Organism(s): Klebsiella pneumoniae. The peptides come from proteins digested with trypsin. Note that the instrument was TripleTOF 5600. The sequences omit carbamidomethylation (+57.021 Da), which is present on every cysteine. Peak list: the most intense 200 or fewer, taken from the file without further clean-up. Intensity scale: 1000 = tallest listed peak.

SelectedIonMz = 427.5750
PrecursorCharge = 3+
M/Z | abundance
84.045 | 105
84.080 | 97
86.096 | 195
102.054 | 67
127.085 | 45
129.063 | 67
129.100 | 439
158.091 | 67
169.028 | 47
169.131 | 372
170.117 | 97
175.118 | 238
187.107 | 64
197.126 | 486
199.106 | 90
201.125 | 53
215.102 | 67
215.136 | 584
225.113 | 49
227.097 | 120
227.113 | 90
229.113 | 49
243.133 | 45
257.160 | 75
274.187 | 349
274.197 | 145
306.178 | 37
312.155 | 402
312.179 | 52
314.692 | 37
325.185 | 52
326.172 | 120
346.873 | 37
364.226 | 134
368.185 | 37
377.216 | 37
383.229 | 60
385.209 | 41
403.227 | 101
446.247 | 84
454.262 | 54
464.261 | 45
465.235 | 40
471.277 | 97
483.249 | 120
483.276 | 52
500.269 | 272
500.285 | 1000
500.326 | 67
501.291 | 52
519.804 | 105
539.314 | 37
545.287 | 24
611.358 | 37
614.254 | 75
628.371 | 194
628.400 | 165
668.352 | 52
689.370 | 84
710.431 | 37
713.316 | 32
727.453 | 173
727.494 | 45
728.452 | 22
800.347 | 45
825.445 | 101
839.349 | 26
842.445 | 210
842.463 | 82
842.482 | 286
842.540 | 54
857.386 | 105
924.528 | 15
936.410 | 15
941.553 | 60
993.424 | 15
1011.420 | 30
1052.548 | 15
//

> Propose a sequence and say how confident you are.
EIPVDVKPEVR [0.90]

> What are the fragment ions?
- imm. E-H2O, 84.045
- imm. K-NH3, 84.080
- imm. L/I, 86.096
- a1, 102.054
- y1-NH3, 158.091
- y1, 175.118
- int. VD-CO, 187.107
- int. VD, 215.102
- a2, 215.136
- b2, 243.133
- y2-NH3, 257.160
- y2, 274.187
- y5-NH3++, 306.178
- int. PVD, 312.155
- y5++, 314.692
- int. PEV, 326.172
- y6++, 364.226
- y3, 403.227
- int. VKPE, 454.262
- y8++, 471.277
- y4-NH3, 483.249
- y4, 500.285
- y4 isotope, 501.291
- y9++, 519.804
- int. PVDVK, 539.314
- b10-NH3++, 545.287
- y5-NH3, 611.358
- y5, 628.371
- y6-NH3, 710.431
- y6, 727.453
- y6 isotope, 728.452
- y7-NH3, 825.445
- y7, 842.482
- y8-NH3, 924.528
- y8, 941.553

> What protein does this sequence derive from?
Autonomous glycyl radical cofactor (grcA, A6TCJ1), residues 56 to 66.